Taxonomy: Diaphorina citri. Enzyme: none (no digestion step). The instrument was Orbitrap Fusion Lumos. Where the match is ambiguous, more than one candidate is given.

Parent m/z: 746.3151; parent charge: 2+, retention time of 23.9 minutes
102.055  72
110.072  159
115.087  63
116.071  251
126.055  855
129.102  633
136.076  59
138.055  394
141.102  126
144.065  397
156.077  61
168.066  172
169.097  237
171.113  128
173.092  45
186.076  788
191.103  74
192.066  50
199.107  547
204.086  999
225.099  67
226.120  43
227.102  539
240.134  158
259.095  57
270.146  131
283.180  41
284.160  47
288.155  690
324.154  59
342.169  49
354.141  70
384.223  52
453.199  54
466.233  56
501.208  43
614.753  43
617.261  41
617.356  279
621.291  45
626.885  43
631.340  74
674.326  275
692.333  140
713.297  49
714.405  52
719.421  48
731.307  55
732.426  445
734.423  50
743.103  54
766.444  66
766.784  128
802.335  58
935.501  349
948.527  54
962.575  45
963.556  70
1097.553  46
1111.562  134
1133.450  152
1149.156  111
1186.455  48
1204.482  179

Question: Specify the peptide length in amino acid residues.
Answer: The peptide has 14 residues.

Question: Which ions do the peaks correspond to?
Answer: 191.103 y2 +TA, 288.155 y3 +P, 225.099 b2 +SH, 354.141 b3 +E, 501.208 b4 +F, 731.307 b6 +TE, 802.335 b7 +A, 1133.450 b10 +SDE, 1204.482 b11 +A, 173.092 y2-H2O, 270.146 y3-H2O, 713.297 b6-H2O, 1186.455 b11-H2O, 102.055 immonium E, 110.072 immonium H

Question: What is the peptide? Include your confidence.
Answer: SHEFTEASDEAPTA
Conf.: almost certain, 99%

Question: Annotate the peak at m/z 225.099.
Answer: m/z: 225.099 | Ion: b2 | Description: the first 2 residues (SH), charge 1+

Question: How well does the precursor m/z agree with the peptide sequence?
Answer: The calculated value is m/z 746.3153, and the resulting error is -0.3 ppm.

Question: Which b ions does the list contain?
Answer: b2, b3, b4, b6, b7, b10 and b11.